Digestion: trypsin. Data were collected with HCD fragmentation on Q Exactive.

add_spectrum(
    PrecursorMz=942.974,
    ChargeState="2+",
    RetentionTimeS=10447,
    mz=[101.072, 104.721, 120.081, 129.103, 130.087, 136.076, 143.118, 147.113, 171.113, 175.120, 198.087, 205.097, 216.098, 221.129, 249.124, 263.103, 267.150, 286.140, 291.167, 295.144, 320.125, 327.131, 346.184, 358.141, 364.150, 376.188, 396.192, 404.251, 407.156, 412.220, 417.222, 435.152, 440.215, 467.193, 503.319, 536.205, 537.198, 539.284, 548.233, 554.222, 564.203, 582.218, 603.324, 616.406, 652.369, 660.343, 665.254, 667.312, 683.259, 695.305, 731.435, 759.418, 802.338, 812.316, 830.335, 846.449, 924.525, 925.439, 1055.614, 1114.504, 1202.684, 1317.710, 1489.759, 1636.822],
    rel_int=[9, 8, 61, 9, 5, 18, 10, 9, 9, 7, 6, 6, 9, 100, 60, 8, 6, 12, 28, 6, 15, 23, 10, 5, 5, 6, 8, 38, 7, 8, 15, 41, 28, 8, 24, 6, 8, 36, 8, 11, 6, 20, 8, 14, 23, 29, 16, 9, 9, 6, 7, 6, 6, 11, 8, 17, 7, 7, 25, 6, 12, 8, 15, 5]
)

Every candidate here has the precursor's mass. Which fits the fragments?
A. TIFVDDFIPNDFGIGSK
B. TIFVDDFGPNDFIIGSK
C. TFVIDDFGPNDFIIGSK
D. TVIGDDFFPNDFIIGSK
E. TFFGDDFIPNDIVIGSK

E = TFFGDDFIPNDIVIGSK.

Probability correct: 99%
Peak annotations: {"147.113": "y_1", "291.167": "y_3", "404.251": "y_4", "503.319": "y_5", "616.406": "y_6", "731.435": "y_7", "1055.614": "y_10", "1202.684": "y_11", "1317.710": "y_12", "1489.759": "y_14", "1636.822": "y_15", "249.124": "b_2", "396.192": "b_3", "830.335": "b_7", "129.103": "y_1-H2O", "130.087": "y_1-NH3", "924.525": "y_9-H2O", "665.254": "b_6-H2O", "221.129": "a_2", "802.338": "a_7", "143.118": "internal IG-CO", "171.113": "internal IG", "205.097": "internal FG", "263.103": "internal DF", "267.150": "internal FF-CO", "295.144": "internal FF", "320.125": "internal FGD", "327.131": "internal PND", "376.188": "internal DFI", "435.152": "internal FGDD", "440.215": "internal IPND", "467.193": "internal FFGD", "539.284": "internal PNDIV", "652.369": "internal PNDIVI", "120.081": "Imm-F"}